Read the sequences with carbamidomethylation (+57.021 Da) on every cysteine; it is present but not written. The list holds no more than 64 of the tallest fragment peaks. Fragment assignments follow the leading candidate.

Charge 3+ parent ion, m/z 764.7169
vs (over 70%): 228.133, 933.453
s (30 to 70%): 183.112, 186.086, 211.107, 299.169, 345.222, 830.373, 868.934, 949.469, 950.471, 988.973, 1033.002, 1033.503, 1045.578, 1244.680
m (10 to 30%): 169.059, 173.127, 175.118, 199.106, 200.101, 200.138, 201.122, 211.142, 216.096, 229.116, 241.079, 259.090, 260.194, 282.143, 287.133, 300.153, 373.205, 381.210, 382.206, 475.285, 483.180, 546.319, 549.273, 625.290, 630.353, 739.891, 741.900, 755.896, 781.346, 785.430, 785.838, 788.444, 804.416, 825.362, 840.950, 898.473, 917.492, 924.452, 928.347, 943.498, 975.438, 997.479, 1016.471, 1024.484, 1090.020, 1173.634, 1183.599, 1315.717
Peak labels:
260.194,y2 +IK
475.285,y4 +NT
546.319,y5 +A
788.444,y7 +EI
917.492,y8 +E
1045.578,y9 +K
1173.634,y10 +Q
1244.680,y11 +A
1315.717,y12 +A
739.891,y13(2+) +Y
804.416,y14(2+) +E
868.934,y15(2+) +E
933.453,y16(2+) +E
997.479,y17(2+) +Q
1033.002,y18(2+) +A
1090.020,y19(2+) +N
228.133,b2 +LN
299.169,b3 +A
924.452,y16-H2O(2+)
988.973,y17-NH3(2+)
1024.484,y18-NH3(2+)
211.107,b2-NH3
282.143,b3-NH3
200.138,a2
186.086,int. NA
200.101,int. AQ
216.096,int. NT
241.079,int. EE-H2O
259.090,int. EE
287.133,int. ANT
1033.503,y18(2+) iso1
Top hit: LNAQEEEYAAQKEEIANTIK, 99%
Elemental formula: C98H158N26O37 | Monoisotopic mass: 2291.1281 Da | Precursor error: +0.3 ppm | Cleavages seen: 16 of 19

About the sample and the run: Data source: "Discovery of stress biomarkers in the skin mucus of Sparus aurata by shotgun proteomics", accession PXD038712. Sampled organism(s): Sparus aurata. Sample details: material: skin mucus; treatment: hypoxia. Proteolysis was carried out with trypsin. The mass spectrometer was Q Exactive.